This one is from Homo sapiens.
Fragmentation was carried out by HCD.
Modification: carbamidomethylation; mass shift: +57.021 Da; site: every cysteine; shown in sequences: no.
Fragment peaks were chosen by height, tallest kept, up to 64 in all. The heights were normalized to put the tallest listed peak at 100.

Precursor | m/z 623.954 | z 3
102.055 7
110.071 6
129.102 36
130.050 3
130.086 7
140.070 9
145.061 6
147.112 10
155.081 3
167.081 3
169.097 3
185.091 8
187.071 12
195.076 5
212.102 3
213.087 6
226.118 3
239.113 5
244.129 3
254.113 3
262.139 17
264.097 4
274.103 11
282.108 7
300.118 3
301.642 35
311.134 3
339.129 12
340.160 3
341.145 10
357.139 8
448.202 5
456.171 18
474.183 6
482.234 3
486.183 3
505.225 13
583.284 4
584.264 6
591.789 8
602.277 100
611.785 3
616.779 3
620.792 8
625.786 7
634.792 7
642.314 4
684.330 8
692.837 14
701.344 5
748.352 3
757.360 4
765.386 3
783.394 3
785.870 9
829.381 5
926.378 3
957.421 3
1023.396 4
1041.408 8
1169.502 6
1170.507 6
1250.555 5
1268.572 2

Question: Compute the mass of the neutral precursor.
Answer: From (m/z − 1.00728) × 3 we get 1868.840 Da.

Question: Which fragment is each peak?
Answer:
y1	147.112
y2	262.139
y4	448.202
y5	505.225
y6	602.277
y6^2+	301.642
y7	701.344
y11^2+	591.789
y12^2+	642.314
y13^2+	692.837
y14^2+	757.360
y15^2+	785.870
y16^2+	829.381
b2	213.087
b3	300.118
b4	357.139
b5	486.183
b9	926.378
b10	1041.408
b11	1169.502
b12	1268.572
b12^2+	634.792
y1-18	129.102
y1-17	130.086
y2-18	244.129
y6-18	584.264
y14-18^2+	748.352
b2-18	195.076
b3-18	282.108
b4-18	339.129
b10-18	1023.396
b12-18	1250.555
b12-18^2+	625.786
a2	185.091
int. SG	145.061
int. PG	155.081
int. GE	187.071
int. PGG	212.102
int. TH	239.113
int. SGE	274.103
int. TTH	340.160
int. PGGE	341.145
int. PGGED	456.171
int. HTDK	482.234
imm. E	102.055
imm. H	110.071
b11 isotope	1170.507

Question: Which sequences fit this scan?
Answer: [-17.0265]-QTSGETTHTDKVPGGEDK
Estimated probability: 99%